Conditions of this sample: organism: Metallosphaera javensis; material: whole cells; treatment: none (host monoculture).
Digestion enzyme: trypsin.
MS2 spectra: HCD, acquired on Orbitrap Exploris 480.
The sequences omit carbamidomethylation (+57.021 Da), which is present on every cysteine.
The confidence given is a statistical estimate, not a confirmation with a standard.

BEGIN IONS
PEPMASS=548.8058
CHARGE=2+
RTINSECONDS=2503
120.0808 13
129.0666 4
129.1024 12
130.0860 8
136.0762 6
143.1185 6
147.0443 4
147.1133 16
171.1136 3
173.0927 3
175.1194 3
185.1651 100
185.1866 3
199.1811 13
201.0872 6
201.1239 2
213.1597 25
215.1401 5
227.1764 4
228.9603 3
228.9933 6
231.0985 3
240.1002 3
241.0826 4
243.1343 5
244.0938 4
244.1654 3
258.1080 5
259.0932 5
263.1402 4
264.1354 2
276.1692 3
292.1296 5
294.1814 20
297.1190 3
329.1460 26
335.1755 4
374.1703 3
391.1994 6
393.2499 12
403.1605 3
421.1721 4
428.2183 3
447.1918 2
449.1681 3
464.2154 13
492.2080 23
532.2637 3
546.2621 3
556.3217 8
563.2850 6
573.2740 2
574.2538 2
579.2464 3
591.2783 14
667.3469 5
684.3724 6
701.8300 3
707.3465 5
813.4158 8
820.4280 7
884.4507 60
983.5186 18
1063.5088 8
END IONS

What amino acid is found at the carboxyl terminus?
The residue is lysine (K).

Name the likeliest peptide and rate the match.
- IVAEQYVFK, near certain

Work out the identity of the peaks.
a2+ 185.1651
y7+ 884.4507
internal AEQ 329.1460
b2+ 213.1597
internal AEQY 492.2080
y2+ 294.1814
y8+ 983.5186
y1+ 147.1133
imm(F) 120.0808
y3+ 393.2499
y1-H2O+ 129.1024
y6+ 813.4158
y1-NH3+ 130.0860
internal QYV 391.1994
y5+ 684.3724
imm(Y) 136.0762
internal VA-CO 143.1185
internal AE 201.0872
y5-NH3+ 667.3469
internal QY 292.1296
internal EQ 258.1080
internal YV 263.1402
internal EQY 421.1721
internal VA 171.1136
y2-H2O+ 276.1692
internal AE-CO 173.0927
internal EQ-H2O 240.1002
internal EQY-H2O 403.1605
internal QY-CO 264.1354

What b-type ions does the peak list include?
b2.

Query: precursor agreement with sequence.
The m/z should be 548.8055 in theory, so the error is +0.5 ppm.